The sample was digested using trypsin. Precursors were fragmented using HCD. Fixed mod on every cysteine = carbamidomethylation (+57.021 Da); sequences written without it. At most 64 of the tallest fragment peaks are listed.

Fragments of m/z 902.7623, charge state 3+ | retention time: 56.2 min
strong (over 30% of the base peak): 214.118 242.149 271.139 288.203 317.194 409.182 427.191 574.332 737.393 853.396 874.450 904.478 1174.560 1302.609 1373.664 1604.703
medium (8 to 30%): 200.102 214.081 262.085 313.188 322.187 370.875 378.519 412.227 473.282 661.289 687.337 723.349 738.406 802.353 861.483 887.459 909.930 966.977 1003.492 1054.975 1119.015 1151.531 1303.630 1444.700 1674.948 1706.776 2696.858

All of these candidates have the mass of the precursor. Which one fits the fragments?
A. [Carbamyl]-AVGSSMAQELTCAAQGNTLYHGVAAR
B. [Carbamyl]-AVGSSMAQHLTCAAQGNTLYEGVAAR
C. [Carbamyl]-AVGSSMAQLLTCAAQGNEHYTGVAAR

[Carbamyl]-AVGSSMAQLLTCAAQGNEHYTGVAAR, option C. Per candidate, the matched b and y ions number 4 for A, 4 for B and 16 for C.

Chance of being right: 99%
Ions assigned: b3 = 271.139 | b2 = 214.118 | y11 = 1174.560 | y8 = 874.450 | y15 = 1604.703 | y13 = 1373.664 | y7 = 737.393 | QL internal = 242.149 | y12 = 1302.609 | b5-H2O = 427.191 | y16 2+ = 853.396 | y3 = 317.194 | y6 = 574.332 | y5 = 473.282 | y9 = 1003.492 | y14 = 1444.700 | y17 2+ = 909.930 | AQ internal = 200.102 | y13 2+ = 687.337 | AQL internal = 313.188 | TC internal = 262.085